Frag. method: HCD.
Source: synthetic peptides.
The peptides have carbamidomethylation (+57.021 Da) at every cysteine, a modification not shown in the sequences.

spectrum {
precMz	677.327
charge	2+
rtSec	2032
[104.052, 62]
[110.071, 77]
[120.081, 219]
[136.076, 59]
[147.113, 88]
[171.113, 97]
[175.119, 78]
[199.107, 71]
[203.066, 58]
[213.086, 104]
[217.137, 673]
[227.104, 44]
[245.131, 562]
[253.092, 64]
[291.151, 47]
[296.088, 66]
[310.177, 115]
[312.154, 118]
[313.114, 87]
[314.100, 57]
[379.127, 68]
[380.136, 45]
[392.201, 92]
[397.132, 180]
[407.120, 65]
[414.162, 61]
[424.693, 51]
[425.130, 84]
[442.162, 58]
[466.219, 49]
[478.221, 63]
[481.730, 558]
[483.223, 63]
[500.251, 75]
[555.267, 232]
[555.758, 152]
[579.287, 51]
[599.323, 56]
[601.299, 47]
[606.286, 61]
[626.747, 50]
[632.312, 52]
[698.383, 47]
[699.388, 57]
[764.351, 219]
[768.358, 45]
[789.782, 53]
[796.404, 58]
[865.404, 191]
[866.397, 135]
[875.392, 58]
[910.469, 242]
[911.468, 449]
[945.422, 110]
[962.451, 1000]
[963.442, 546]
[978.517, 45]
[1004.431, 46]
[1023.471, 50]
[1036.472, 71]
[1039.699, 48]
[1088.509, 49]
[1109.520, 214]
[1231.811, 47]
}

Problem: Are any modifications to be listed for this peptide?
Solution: No, there is none to report.

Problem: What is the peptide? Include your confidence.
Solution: {"MLFPTSAQESSR": 0.99}

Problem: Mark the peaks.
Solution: 962.451 (y9+); 217.137 (a2+); 245.131 (b2+); 481.730 (y9++); 555.267 (y10++); 764.351 (y7+); 120.081 (immonium F); 1109.520 (y10+); 865.404 (y8+); 945.422 (y9-NH3+); 171.113 (internal-PT-CO); 392.201 (b3+); 175.119 (y1+); 199.107 (internal-PT); 478.221 (y4+); 104.052 (immonium M); 606.286 (y5+); 424.693 (y8-NH3++)